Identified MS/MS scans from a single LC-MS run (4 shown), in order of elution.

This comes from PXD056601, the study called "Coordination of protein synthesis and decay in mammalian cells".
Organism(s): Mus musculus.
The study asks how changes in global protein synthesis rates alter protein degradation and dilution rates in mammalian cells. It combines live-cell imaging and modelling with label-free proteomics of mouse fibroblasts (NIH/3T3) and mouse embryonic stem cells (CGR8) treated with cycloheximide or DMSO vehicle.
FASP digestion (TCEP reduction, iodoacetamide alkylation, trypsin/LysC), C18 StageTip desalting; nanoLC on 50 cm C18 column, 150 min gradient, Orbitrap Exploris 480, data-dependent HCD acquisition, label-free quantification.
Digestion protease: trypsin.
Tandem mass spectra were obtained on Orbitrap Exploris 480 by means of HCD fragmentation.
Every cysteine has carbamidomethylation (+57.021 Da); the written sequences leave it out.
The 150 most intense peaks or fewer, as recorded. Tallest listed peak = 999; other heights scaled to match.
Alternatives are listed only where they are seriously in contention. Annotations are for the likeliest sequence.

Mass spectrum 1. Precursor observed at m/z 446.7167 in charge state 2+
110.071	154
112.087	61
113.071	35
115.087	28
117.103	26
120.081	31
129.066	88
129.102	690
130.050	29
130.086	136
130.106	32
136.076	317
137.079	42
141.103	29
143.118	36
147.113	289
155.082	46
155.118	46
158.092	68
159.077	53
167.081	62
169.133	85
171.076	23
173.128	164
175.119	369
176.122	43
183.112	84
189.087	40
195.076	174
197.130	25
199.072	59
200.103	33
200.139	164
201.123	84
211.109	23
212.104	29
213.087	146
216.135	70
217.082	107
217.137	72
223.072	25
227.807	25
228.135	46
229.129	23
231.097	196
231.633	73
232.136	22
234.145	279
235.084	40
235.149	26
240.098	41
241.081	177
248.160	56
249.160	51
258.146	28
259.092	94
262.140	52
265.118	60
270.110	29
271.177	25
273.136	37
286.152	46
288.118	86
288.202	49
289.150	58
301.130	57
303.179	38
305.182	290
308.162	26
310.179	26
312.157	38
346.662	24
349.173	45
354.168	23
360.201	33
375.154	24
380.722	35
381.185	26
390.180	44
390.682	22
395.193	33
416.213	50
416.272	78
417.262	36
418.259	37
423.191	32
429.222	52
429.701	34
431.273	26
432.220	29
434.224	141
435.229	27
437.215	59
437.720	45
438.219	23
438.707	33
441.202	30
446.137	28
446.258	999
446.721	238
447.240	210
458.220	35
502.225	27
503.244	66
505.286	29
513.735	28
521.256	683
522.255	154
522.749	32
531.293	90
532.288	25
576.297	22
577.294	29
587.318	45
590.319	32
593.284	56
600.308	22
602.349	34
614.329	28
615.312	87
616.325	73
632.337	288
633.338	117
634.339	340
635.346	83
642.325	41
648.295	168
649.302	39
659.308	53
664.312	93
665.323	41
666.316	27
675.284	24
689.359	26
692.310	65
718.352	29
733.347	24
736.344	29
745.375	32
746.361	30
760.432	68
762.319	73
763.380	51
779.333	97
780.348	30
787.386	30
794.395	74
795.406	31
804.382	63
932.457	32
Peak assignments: y1 147.113; y2 234.145; y3 305.182; y4 434.224; y5 521.256; y6 634.339; y7 763.380; b2 259.092; y1-H2O 129.102; y1-NH3 130.086; y2-H2O 216.135; y4-H2O 416.213; y5-H2O 503.244; y6-H2O 616.325; y7-H2O 745.375; y7-NH3 746.361; b2-H2O 241.081; b3-H2O 354.168; b4-H2O 441.202; a2 231.097; int SEA-H2O 270.110; int SEA 288.118; y1-H2O iso1 130.106; y2 iso1 235.149; y4 iso1 435.229; y5 iso1 522.255; y6 iso1 635.346
Ranking: {"EELSEASK": "very strong"}
Cleavages seen: 7 of 7
Taxon: Mus musculus
Observed mass: 891.419 Da
Order not fixed by the main ion series: none

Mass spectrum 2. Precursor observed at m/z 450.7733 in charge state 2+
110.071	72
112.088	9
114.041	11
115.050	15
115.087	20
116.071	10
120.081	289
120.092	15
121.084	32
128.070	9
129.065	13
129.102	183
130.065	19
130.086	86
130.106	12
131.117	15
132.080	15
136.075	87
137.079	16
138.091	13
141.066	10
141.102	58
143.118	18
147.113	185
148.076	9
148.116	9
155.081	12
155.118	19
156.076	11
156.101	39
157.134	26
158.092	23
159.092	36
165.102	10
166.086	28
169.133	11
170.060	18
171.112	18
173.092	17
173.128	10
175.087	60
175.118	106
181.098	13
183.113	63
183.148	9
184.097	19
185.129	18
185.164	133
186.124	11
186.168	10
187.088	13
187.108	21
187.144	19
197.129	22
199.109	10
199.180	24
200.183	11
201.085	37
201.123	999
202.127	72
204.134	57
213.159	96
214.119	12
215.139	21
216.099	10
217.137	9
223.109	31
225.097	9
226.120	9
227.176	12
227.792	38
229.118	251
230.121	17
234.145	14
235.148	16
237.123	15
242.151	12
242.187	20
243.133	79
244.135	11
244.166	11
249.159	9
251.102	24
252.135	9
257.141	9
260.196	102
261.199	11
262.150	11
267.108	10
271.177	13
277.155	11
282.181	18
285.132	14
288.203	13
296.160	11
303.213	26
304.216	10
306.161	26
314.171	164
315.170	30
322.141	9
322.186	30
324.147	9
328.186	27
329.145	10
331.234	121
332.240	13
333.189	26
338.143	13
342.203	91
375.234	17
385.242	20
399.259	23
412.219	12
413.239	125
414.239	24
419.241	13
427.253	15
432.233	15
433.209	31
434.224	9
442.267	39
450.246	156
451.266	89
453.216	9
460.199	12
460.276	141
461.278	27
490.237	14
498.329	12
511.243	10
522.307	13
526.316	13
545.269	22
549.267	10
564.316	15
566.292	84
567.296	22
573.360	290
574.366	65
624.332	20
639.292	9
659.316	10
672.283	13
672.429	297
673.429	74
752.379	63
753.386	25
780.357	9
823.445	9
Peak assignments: y1 147.113; y2 260.196; y3 331.234; y4 460.276; y5 573.360; y6 672.429; b2 229.118; b3 328.186; y1-H2O 129.102; y1-NH3 130.086; y2-H2O 242.187; y4-H2O 442.267; a2 201.123; int AL-CO 157.134; int EA-CO 173.092; int AL 185.129; int LV-CO 185.164; int EA 201.085; int LV 213.159; int IE-CO 215.139; int IE 243.133; int IEA-H2O 296.160; int IEA 314.171; int VIE 342.203; int VIEA 413.239; int IEAL 427.253; y1-H2O iso1 130.106; y1 iso1 148.116; int LV-CO iso1 186.168; a2 iso1 202.127; b2 iso1 230.121; int IE iso1 244.135; y2 iso1 261.199; y3 iso1 332.240; int VIEA iso1 414.239; y4 iso1 461.278; y5 iso1 574.366; y6 iso1 673.429
Ranking: {"DLVIEALK": "very strong"}
Cleavages seen: 6 of 7
Taxon: Mus musculus
Observed mass: 899.532 Da
Order not fixed by the main ion series: D1-L2

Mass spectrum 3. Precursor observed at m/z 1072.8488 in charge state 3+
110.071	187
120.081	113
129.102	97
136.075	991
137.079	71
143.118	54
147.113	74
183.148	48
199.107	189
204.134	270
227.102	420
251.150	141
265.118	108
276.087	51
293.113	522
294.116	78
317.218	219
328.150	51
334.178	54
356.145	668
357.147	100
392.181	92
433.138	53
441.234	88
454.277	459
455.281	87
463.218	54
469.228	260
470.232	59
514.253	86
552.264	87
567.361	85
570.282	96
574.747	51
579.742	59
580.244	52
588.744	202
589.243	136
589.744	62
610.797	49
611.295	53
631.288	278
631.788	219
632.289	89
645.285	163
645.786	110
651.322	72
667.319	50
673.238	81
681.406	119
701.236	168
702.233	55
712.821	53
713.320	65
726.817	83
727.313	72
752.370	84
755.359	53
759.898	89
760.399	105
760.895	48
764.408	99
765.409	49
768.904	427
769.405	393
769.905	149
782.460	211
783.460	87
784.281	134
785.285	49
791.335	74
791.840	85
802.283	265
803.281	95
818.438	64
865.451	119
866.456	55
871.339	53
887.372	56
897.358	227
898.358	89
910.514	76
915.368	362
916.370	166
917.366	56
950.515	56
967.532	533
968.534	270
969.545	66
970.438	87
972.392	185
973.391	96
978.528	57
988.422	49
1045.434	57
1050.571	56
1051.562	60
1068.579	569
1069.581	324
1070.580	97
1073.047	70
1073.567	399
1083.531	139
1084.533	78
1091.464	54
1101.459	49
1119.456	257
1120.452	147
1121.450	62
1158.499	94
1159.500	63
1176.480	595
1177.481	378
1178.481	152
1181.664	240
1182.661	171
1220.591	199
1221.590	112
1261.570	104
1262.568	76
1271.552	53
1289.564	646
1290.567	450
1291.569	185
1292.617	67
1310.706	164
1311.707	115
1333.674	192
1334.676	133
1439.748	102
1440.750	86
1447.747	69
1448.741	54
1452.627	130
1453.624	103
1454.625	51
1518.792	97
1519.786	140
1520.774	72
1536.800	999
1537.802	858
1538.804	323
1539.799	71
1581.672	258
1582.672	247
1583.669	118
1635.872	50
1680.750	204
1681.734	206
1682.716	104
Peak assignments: y1 147.113; y2 204.134; y3 317.218; y4 454.277; y5 567.361; y6 681.406; y8 910.514; y9 967.532; y10 1068.579; y11 1181.664; y12 1310.706; y13 1439.748; y14 1536.800; y14^2+ 768.904; y15 1635.872; y15^2+ 818.438; b4 433.138; b6 701.236; b7 802.283; b8 915.368; b9 972.392; b10 1119.456; b11 1176.480; b11^2+ 588.744; b12 1289.564; b12^2+ 645.285; b13 1452.627; b13^2+ 726.817; b14 1581.672; b14^2+ 791.335; b15 1680.750; y1-H2O 129.102; y10-H2O 1050.571; y14-H2O 1518.792; y14-NH3 1519.786; y14-H2O^2+ 759.898; b7-H2O 784.281; b8-H2O 897.358; b11-H2O^2+ 579.742; b12-H2O 1271.552; a6 673.238; a8 887.372; a10 1091.464; a12 1261.570; int PE-CO 199.107; int PE 227.102; int IH 251.150; int YE-CO 265.118; int YE 293.113; int GIY 334.178; int PEE 356.145; int YEV 392.181; int GIYE 463.218; int PEEL 469.228; imm H 110.071; imm F 120.081; imm Y 136.075; imm Y iso1 137.079; int YE iso1 294.116; int PEE iso1 357.147; y4 iso1 455.281; int PEEL iso1 470.232; b11-H2O^2+ iso1 580.244; b11^2+ iso1 589.243; b11^2+ iso2 589.744; b12^2+ iso1 645.786; b6 iso1 702.233; b13^2+ iso1 727.313; y14-H2O^2+ iso1 760.399; y14-H2O^2+ iso2 760.895; y14^2+ iso1 769.405; y14^2+ iso2 769.905; b7-H2O iso1 785.285; b14^2+ iso1 791.840; b7 iso1 803.281; b8-H2O iso1 898.358; b8 iso1 916.370; b8 iso2 917.366; y9 iso1 968.534; y9 iso2 969.545; b9 iso1 973.391; y10 iso1 1069.581; y10 iso2 1070.580; b10 iso1 1120.452; b10 iso2 1121.450; b11 iso1 1177.481; b11 iso2 1178.481; y11 iso1 1182.661; a12 iso1 1262.568; b12 iso1 1290.567; b12 iso2 1291.569; y12 iso1 1311.707; y13 iso1 1440.750; b13 iso1 1453.624; b13 iso2 1454.625; y14 iso1 1537.802; y14 iso2 1538.804; y14 iso3 1539.799; b14 iso1 1582.672; b14 iso2 1583.669
Ranking: {"MGEDMHTIGFGIYEVPEELTGQTNIHLGK": "very strong"}
Cleavages seen: 23 of 28
Observed mass: 3215.525 Da
Order not fixed by the main ion series: M1-D4, M5-H6, Q22-T23

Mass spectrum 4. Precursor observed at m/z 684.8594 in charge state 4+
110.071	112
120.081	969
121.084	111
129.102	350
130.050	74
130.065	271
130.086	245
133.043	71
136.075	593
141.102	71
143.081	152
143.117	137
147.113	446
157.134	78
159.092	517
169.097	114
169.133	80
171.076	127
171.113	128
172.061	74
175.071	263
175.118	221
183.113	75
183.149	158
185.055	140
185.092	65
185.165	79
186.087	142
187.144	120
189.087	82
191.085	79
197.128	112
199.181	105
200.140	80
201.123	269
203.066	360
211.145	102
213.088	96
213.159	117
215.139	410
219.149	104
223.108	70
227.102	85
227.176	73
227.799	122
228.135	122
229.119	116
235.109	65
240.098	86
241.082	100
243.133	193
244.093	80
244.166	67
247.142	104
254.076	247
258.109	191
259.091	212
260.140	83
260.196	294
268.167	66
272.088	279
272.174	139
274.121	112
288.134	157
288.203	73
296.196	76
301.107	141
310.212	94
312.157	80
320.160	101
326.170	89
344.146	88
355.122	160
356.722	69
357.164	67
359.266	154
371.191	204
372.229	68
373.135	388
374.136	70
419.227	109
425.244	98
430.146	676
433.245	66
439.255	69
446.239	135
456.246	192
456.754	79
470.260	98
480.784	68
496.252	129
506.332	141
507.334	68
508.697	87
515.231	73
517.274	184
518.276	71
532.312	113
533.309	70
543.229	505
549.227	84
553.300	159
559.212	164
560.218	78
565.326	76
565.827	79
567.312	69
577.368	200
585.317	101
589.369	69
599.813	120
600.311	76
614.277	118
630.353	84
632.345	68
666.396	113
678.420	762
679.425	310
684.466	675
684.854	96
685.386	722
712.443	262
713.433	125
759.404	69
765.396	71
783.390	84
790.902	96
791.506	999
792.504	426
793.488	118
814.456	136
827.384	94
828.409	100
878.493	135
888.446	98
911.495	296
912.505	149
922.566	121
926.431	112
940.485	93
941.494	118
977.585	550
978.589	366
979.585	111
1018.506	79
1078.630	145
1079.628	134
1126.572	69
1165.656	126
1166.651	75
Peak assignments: y1 147.113; y2 260.196; y3 359.266; y4 506.332; y5 577.368; y6 678.420; y7 791.506; y8 977.585; y9 1078.630; y10 1165.656; y1-H2O 129.102; y1-NH3 130.086; y8-NH3^2+ 480.784; y15-H2O^2+ 878.493; b3-NH3^2+ 171.076; p^4+ 684.854; int TAF 320.160; int TAFV 419.227; int LTAF 433.245; imm H 110.071; imm F 120.081; imm W 159.092; imm F iso1 121.084; y4 iso1 507.334; y6 iso1 679.425; y7 iso1 792.504; y8 iso1 978.589; y8 iso2 979.585; y9 iso1 1079.628; y10 iso1 1166.651
Ranking: {"KNDGSFGAWLHRDSSTWLTAFVLK": "strong"}
Cleavages seen: 10 of 23
Taxon: Mus musculus
Observed mass: 2735.408 Da
Order not fixed by the main ion series: K1-S14